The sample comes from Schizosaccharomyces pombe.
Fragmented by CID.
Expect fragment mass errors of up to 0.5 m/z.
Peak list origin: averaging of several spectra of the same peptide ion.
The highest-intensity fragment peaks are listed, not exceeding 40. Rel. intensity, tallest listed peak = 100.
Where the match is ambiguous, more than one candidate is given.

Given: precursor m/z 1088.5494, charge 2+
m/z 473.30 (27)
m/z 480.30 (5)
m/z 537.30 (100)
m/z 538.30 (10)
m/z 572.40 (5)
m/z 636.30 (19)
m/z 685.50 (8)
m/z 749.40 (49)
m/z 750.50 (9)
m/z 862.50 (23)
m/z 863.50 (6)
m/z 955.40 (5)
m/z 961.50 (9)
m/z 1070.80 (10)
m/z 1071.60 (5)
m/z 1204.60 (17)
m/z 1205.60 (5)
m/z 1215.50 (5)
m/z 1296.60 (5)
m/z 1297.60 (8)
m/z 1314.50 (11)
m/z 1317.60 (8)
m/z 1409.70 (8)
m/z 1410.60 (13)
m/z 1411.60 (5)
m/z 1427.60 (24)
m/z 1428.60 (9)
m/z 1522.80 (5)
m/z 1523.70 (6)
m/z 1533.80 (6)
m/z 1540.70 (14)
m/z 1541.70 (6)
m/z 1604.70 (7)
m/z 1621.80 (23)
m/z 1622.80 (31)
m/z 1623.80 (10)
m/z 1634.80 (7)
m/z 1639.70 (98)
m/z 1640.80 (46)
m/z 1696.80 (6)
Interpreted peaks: y(4) at 480.30, y(5) +G at 537.30, y(6) +V at 636.30, y(7) +L at 749.40, y(8) +I at 862.50, y(9) +V at 961.50, y(11) +NE at 1204.60, y(12) +I at 1317.60, y(14) +SE at 1533.80, y(15) +T at 1634.80, b(11) at 1215.50, b(12) +V at 1314.50, b(13) +I at 1427.60, b(14) +L at 1540.70, b(15) +V at 1639.70, b(16) +G at 1696.80, b(9)-NH3 at 955.40, b(12)-H2O at 1296.60, b(12)-NH3 at 1297.60, b(13)-H2O at 1409.70, b(13)-NH3 at 1410.60, b(14)-H2O at 1522.80, b(14)-NH3 at 1523.70, b(15)-H2O at 1621.80, b(15)-NH3 at 1622.80, y(5) isotope at 538.30, y(7) isotope at 750.50, y(8) isotope at 863.50, y(11) isotope at 1205.60, b(13)-NH3 isotope at 1411.60, b(13) isotope at 1428.60, b(14) isotope at 1541.70, b(15)-NH3 isotope at 1623.80, b(15) isotope at 1640.80
Best hit: DANLQTSEINEVILVGGM(+15.99)TR
Estimated probability: 99%
Modifications: oxidation on M18
Elemental formula: C90H154N26O34S
From protein: Iron-sulfur cluster biogenesis chaperone, mitochondrial (ssc1, P22774)